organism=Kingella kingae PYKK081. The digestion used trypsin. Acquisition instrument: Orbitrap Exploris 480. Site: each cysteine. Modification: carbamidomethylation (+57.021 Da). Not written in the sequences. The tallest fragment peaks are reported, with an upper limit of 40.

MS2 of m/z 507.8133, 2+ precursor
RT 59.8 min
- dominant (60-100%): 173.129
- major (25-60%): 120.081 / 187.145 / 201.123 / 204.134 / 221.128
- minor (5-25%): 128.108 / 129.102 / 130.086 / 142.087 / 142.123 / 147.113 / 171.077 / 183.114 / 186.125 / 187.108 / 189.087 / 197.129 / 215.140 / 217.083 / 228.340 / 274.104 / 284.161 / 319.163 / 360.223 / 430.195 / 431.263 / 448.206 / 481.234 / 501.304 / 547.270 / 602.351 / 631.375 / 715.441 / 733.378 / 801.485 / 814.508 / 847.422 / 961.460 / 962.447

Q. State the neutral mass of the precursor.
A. 1013.612 Da, calculated as (m/z − 1.00728) × 2.

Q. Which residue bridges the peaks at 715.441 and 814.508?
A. Spacing 99.067 -> valine (V), residue mass 99.068.

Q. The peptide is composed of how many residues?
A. The peptide has 10 residues.

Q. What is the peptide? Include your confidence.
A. SLVLTPSVAK
Assignment confidence: secure, 99%

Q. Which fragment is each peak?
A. 147.113 [y1] | 501.304 [y5] | 602.351 [y6] | 715.441 [y7] | 814.508 [y8] | 201.123 [b2] | 129.102 [y1-H2O] | 130.086 [y1-NH3] | 183.114 [b2-H2O] | 173.129 [a2] | 284.161 [internal-PSV]